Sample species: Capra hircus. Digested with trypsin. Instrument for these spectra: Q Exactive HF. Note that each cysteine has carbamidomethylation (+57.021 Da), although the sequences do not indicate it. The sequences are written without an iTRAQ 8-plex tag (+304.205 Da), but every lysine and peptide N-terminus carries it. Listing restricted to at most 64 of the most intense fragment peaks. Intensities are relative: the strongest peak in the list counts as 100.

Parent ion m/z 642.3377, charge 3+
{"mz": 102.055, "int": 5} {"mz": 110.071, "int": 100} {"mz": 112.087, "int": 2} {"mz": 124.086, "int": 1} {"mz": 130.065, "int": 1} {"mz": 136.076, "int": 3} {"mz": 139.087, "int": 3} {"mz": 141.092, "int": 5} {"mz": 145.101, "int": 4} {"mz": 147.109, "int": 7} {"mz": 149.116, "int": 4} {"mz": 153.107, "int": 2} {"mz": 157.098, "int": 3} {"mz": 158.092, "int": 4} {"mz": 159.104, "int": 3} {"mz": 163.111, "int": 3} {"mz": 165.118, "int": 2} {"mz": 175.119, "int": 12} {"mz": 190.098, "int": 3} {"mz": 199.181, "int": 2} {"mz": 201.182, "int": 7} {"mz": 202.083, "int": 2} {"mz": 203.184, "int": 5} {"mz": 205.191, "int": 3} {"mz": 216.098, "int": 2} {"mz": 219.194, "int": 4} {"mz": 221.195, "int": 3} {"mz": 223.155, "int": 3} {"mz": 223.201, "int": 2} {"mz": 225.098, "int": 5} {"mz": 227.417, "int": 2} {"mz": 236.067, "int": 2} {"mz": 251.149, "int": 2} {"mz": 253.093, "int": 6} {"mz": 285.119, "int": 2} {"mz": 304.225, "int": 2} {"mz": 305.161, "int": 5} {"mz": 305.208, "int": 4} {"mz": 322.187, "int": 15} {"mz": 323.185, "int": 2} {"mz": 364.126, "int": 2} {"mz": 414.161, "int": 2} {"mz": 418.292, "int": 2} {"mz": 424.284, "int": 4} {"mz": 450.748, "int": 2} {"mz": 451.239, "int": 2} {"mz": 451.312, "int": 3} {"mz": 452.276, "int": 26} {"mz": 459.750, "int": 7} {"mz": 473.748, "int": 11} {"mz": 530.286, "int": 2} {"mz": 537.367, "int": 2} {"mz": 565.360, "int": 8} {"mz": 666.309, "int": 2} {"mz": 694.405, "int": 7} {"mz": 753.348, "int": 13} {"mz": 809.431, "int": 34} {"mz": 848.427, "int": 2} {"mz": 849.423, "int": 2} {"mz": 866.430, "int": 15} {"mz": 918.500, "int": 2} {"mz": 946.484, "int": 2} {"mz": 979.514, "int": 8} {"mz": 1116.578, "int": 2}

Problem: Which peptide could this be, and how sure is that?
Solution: FIEDHLLSNTEFR
Probability: 99%
Close rivals: none

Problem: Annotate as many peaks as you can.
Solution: 175.119 [y1] | 322.187 [y2] | 451.239 [y3] | 666.309 [y5] | 753.348 [y6] | 866.430 [y7] | 979.514 [y8] | 1116.578 [y9] | 452.276 [b1] | 565.360 [b2] | 694.405 [b3] | 809.431 [b4] | 946.484 [b5] | 473.748 [b5^2+] | 530.286 [b6^2+] | 158.092 [y1-17] | 305.161 [y2-17] | 848.427 [y7-18] | 849.423 [y7-17] | 424.284 [a1] | 537.367 [a2] | 918.500 [a5] | 216.098 [int. NT] | 223.155 [int. HL-28] | 225.098 [int. DH-28] | 251.149 [int. HL] | 253.093 [int. DH] | 102.055 [imm E] | 110.071 [imm H] | 112.087 [imm R-17] | 305.208 [cleaved tag]

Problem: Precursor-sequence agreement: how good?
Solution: Compared with the calculated m/z (642.3405), the error amounts to -4.4 ppm.

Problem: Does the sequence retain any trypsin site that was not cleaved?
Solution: The peptide contains none.

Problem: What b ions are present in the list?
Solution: b1, b2, b3, b4, b5 and b6.